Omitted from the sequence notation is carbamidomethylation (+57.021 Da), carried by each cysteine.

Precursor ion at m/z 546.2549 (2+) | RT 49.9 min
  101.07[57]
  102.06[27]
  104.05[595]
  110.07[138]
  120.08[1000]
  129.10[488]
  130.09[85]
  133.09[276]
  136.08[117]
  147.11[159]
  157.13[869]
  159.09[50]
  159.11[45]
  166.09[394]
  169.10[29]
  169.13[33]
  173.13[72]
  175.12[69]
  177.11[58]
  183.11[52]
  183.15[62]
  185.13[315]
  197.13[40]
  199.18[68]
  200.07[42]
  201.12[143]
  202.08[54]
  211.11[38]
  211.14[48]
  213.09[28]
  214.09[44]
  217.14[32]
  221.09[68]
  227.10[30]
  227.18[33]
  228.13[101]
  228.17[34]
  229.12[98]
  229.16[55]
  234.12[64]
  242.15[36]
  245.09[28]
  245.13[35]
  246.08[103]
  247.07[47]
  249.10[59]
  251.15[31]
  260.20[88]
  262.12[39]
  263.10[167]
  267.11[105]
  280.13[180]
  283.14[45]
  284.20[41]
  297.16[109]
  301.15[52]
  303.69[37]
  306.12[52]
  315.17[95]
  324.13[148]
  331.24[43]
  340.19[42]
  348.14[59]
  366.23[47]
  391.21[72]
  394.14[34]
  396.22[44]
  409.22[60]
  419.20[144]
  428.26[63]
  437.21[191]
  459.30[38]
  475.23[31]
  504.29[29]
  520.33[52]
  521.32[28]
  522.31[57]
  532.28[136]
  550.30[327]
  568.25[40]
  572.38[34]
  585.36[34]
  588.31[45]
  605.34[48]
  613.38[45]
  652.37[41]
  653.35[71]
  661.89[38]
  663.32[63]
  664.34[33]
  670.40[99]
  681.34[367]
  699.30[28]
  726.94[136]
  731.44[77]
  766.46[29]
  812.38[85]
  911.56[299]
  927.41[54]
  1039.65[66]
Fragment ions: 166.09 [y1 +F] | 280.13 [y2 +N] | 267.11 [b2 +EH] | 324.13 [b3 +G] | 437.21 [b4 +L] | 550.30 [b5 +L] | 681.34 [b6 +M] | 812.38 [b7 +M] | 262.12 [y2-H2O] | 263.10 [y2-NH3] | 394.14 [y3-NH3] | 249.10 [b2-H2O] | 306.12 [b3-H2O] | 419.20 [b4-H2O] | 532.28 [b5-H2O] | 663.32 [b6-H2O] | 102.06 [a1] | 409.22 [a4] | 653.35 [a6] | 284.20 [internal-GLL] | 104.05 [immonium M] | 110.07 [immonium H] | 120.08 [immonium F]
Interpretation: EHGLLMMNF
Estimated probability: 99%
PTMs: none
Molecular formula: C48H74N12O13S2
Mass error: +1.2 ppm
Cleavages seen: 7 of 8
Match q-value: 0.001
Protein: Trifunctional UDP-glucose 4,6-dehydratase/UDP-4-keto-6-deoxy-D-glucose 3,5-epimerase/UDP-4-keto-L-rhamnose-reductase RHM1 (RHM1, Q9SYM5)
Peptide ends: one end was not made by the enzyme
Residues whose order the peaks leave open: E1-H2

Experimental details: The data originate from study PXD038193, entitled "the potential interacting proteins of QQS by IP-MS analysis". The origin of the sample is Arabidopsis thaliana. The sample: material: anthers; time: flower stage 12-15; genotype: QQS overexpression (35S:QQS-Flag); extract: anti-FLAG immunoprecipitation. Enzymatic digestion was performed using trypsin. Fragment spectra were generated by HCD and measured on LTQ.